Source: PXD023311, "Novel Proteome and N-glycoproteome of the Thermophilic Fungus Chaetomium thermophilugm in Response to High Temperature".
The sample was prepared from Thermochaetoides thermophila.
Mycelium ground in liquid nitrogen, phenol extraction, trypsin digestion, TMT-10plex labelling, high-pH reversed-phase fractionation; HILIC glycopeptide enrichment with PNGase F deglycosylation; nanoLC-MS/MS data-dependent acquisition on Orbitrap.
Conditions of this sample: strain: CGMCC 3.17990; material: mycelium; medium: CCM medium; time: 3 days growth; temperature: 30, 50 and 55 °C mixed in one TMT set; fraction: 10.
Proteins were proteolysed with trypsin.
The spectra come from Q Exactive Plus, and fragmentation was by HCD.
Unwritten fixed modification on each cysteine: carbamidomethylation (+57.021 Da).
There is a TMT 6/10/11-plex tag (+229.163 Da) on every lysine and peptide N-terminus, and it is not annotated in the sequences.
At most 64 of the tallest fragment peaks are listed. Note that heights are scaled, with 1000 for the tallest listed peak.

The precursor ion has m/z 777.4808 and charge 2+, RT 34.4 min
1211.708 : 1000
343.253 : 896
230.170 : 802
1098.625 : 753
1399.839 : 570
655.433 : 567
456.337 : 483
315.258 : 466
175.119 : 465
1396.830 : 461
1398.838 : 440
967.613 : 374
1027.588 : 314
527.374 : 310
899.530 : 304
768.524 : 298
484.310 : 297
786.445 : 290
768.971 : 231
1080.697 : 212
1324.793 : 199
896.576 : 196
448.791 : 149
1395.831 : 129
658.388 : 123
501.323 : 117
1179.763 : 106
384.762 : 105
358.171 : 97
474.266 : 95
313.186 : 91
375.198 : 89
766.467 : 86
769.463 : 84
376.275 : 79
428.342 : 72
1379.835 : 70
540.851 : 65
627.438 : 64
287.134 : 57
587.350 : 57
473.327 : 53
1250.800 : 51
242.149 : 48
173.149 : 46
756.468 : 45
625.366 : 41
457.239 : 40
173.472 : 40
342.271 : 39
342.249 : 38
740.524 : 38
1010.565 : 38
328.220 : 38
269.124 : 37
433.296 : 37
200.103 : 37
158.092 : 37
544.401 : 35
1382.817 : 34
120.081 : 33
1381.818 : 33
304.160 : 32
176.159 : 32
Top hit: IIAQIQAIVAER (confidence 0.99)
Calculated mass: 1552.9504 Da
Precursor mass error: -2.1 ppm
Intensity explained: 73%
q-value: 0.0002
Source protein: Putative SCP160 protein (CTHT_0044100, G0S906)
Measured neutral mass: 1552.947 Da
Stretches of unproven order: none
Ion assignments:
m/z 158.092: y1-NH3
m/z 175.119: y1
m/z 200.103: internal AQ
m/z 230.170: cleaved tag
m/z 242.149: internal QI
m/z 287.134: y2-NH3
m/z 304.160: y2
m/z 313.186: internal IAQ
m/z 315.258: a1
m/z 343.253: b1
m/z 358.171: y3-NH3
m/z 375.198: y3
m/z 428.342: a2
m/z 456.337: b2
m/z 457.239: y4-NH3
m/z 474.266: y4
m/z 527.374: b3
m/z 587.350: y5
m/z 627.438: a4
m/z 655.433: b4
m/z 658.388: y6
m/z 740.524: a5
m/z 768.524: b5
m/z 768.971: precursor-NH3++
m/z 786.445: y7
m/z 896.576: b6
m/z 899.530: y8
m/z 967.613: b7
m/z 1010.565: y9-NH3
m/z 1027.588: y9
m/z 1080.697: b8
m/z 1098.625: y10
m/z 1179.763: b9
m/z 1211.708: y11
m/z 1250.800: b10
m/z 1379.835: b11